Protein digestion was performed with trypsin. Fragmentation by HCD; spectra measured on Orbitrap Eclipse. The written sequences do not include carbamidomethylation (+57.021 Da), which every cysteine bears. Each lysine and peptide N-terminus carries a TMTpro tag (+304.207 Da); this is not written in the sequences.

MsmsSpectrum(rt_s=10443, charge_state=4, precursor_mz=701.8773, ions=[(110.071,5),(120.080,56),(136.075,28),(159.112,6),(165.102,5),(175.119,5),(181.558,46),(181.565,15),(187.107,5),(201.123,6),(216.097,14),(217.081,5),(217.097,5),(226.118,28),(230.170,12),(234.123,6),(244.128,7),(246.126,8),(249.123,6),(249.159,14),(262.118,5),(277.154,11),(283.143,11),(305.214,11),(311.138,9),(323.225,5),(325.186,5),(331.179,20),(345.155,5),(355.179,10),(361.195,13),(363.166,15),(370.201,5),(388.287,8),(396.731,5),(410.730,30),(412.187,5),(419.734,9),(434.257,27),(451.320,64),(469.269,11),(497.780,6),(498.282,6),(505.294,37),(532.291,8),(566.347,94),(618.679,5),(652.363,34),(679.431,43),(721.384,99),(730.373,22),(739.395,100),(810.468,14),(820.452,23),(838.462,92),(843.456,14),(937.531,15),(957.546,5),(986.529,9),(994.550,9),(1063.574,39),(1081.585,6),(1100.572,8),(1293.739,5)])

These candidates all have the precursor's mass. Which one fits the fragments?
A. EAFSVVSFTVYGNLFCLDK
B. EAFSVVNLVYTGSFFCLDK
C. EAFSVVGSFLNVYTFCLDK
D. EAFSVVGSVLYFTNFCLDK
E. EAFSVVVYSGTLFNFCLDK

The peptide is EAFSVVGSVLYFTNFCLDK (D).

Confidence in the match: confident, 99%
Identified fragments:
- 120.080: imm F
- 136.075: imm Y
- 159.112: internal-SV-CO
- 187.107: internal-SV
- 216.097: internal-TN
- 226.118: internal-VGS-H2O
- 234.123: internal-NF-CO
- 244.128: internal-VGS
- 249.123: internal-FT
- 249.159: internal-LY-CO
- 262.118: internal-NF
- 277.154: internal-LY
- 283.143: internal-YF-CO
- 305.214: intact tag
- 311.138: internal-YF
- 345.155: internal-FTN-H2O
- 363.166: internal-FTN
- 412.187: internal-YFT
- 434.257: b1
- 451.320: y1
- 505.294: b2
- 566.347: y2
- 652.363: b3
- 679.431: y3
- 721.384: b4-H2O
- 739.395: b4
- 810.468: a5
- 820.452: b5-H2O
- 838.462: b5
- 937.531: b6
- 986.529: y5
- 994.550: b7
- 1063.574: b8-H2O
- 1081.585: b8
- 1100.572: y6
- 1293.739: b10